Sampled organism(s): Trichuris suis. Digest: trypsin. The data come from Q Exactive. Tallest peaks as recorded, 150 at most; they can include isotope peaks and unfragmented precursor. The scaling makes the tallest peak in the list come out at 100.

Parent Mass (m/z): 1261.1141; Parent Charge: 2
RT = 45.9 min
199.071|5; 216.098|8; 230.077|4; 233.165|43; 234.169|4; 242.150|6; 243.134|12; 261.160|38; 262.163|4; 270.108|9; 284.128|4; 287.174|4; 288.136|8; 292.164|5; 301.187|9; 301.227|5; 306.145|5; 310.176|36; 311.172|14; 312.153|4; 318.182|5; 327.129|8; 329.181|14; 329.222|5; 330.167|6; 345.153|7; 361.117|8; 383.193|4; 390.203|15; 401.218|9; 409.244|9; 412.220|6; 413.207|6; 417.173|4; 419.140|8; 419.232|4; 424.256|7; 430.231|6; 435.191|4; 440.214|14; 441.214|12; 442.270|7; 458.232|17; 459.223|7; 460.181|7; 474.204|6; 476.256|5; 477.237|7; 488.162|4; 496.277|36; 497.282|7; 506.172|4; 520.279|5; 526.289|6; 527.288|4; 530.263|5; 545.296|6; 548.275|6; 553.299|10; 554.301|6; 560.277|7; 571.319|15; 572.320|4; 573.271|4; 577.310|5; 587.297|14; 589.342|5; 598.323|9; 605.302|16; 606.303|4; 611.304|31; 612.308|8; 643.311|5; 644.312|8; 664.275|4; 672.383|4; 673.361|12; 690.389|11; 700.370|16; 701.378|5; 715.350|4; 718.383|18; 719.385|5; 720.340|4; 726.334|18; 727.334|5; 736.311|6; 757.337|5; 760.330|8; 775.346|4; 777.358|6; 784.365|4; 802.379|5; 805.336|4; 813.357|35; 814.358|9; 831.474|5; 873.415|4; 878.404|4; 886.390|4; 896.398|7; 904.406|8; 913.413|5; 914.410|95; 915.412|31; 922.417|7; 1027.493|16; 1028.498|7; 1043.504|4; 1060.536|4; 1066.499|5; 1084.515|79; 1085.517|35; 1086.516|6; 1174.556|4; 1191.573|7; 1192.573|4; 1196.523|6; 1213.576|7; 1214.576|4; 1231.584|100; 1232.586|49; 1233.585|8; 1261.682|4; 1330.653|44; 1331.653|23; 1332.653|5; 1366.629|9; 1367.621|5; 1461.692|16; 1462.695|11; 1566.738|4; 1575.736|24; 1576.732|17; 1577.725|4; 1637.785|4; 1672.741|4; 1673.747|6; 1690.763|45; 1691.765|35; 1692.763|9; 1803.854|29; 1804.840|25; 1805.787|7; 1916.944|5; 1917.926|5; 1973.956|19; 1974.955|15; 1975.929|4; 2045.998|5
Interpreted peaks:
ion	m/z
y2 +YK	310.176
y3 +V	409.244
y4 +S	496.277
y5 +D	611.304
y6 +D	726.334
y7 +S	813.357
y8 +T	914.410
y9 +I	1027.493
y10 +G	1084.515
y11 +F	1231.584
y12 +V	1330.653
y13 +M	1461.692
y14 +N	1575.736
y15 +D	1690.763
y16 +I	1803.854
y17 +L	1916.944
y18 +G	1973.956
b2 +FL	261.160
b3 +E	390.203
b4 +S	477.237
b5 +A	548.275
b7 +GL	718.383
b10 +IDN	1060.536
b11 +M	1191.573
y2-H2O	292.164
y8-H2O	896.398
y11-H2O	1213.576
y15-H2O	1672.741
y15-NH3	1673.747
b4-H2O	459.223
b5-H2O	530.263
b7-H2O	700.370
b10-NH3	1043.504
b11-NH3	1174.556
a2	233.165
a5	520.279
int. SAG	216.098
int. DN	230.077
int. AGL	242.150
int. LE	243.134
int. FGI	318.182
int. SAGL	329.181
int. LES	330.167
int. DNM	361.117
int. TSDD	419.140
int. FGIT	419.232
int. IDNM	474.204
a2 isotope	234.169
b2 isotope	262.163
y4 isotope	497.282
y5 isotope	612.308
b7-H2O isotope	701.378
b7 isotope	719.385
y6 isotope	727.334
y7 isotope	814.358
y8 isotope	915.412
y9 isotope	1028.498
y10 isotope	1085.517
y10 2nd isotope	1086.516
b11 isotope	1192.573
y11-H2O isotope	1214.576
y11 isotope	1232.586
y11 2nd isotope	1233.585
y12 isotope	1331.653
y12 2nd isotope	1332.653
y13 isotope	1462.695
y14 isotope	1576.732
y14 2nd isotope	1577.725
y15 isotope	1691.765
y15 2nd isotope	1692.763
y18 isotope	1974.955
Proposed sequence: FLESAGLIDNMVFGITSDDSVYK - 99%
Mods: none
Share of listed intensity explained: 70%
Backbone bonds with an ion: 20 of 22
Source protein: Protein disulfide-isomerase (M513_06612, A0A085N2H7)
Location: 168-190
Taxon: Trichuris suis
Likely co-fragmented peptide: FLFYGAGEASIGIANLTC[Carbamidomethyl]MAMER/2 at m/z 1261.60, with y10 1196.523, y12 1366.629, y14 1566.738, y15 1637.785